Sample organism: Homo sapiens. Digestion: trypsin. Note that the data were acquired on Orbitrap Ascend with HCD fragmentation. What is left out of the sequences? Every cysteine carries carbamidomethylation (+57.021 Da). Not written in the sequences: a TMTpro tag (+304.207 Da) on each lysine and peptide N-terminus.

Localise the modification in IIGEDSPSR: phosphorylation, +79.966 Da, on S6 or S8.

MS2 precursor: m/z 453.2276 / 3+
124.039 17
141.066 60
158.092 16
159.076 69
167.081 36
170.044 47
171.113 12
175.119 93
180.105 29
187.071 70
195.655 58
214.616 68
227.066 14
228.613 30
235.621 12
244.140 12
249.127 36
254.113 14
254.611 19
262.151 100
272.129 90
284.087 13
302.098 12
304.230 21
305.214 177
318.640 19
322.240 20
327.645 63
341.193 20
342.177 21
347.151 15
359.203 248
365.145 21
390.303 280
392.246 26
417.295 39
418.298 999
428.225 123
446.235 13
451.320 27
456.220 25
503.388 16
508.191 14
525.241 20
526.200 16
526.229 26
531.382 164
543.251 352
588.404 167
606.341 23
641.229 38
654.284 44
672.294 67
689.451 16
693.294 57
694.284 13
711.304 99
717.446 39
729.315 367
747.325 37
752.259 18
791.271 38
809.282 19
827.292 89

There is a fit between y3(2+) at 180.105, y2 at 262.151 and y3 at 359.203 and S6, and none between y3(2+) at 180.105, y2 at 262.151 and y3 at 359.203 and S8. The position is S6, as in IIGEDS[+79.9663]PSR.

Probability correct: 99%
Fragment ions: 175.119 y1, 262.151 y2, 359.203 y3, 180.105 y3(2+), 526.200 y4, 641.229 y5, 827.292 y7, 418.298 b1, 531.382 b2, 588.404 b3, 717.446 b4, 158.092 y1-NH3, 244.140 y2-H2O, 341.193 y3-H2O, 342.177 y3-NH3, 428.225 y4-H3PO4, 508.191 y4-H2O, 214.616 y4-H3PO4(2+), 543.251 y5-H3PO4, 272.129 y5-H3PO4(2+), 672.294 y6-H3PO4, 752.259 y6-H2O, 729.315 y7-H3PO4, 809.282 y7-H2O, 390.303 a1, 503.388 a2, 689.451 a4, 159.076 int GE-CO, 171.113 int IG, 187.071 int GE, 284.087 int GED-H2O, 302.098 int GED, 305.214 whole tag